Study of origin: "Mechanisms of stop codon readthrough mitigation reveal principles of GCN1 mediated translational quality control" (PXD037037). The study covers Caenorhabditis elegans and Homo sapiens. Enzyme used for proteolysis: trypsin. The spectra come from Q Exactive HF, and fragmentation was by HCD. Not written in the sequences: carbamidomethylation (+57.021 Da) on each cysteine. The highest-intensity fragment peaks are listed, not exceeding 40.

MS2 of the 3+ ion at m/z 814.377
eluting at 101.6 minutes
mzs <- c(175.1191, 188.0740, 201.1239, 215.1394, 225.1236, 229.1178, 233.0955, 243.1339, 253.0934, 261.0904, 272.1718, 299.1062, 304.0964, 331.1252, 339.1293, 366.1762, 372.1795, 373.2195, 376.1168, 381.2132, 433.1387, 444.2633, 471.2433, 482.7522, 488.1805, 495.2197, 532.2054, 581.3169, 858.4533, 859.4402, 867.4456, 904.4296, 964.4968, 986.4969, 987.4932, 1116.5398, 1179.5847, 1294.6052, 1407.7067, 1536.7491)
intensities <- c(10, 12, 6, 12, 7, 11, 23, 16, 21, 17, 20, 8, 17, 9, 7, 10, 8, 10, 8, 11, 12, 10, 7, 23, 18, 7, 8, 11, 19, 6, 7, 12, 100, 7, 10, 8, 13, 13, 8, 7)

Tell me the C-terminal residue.
It is arginine (R).

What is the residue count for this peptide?
The peptide is 22 residues long.

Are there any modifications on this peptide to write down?
No, there is none to report.

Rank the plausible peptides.
MEDGMVEIELDSQPGTQHATPR
Probability correct: 99%

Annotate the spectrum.
* 175.1191 = y1
* 201.1239 = int(VE-CO)
* 215.1394 = int(EI-CO)
* 225.1236 = int(EI-H2O)
* 229.1178 = int(VE)
* 233.0955 = a2
* 243.1339 = int(EI)
* 261.0904 = b2
* 272.1718 = y2
* 304.0964 = int(DGM)
* 331.1252 = int(DSQ)
* 372.1795 = int(EIE)
* 373.2195 = y3
* 376.1168 = b3
* 433.1387 = b4
* 444.2633 = y4
* 471.2433 = int(VEIE)
* 482.7522 = y9++
* 581.3169 = y5
* 867.4456 = y8
* 964.4968 = y9
* 1179.5847 = y11
* 1294.6052 = y12
* 1407.7067 = y13
* 1536.7491 = y14

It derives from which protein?
ELRR (Extracellular Leucine-Rich Repeat) ONly (lron-9, O02329, Caenorhabditis elegans), residues 631 to 652.

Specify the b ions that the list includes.
b2, b3 and b4.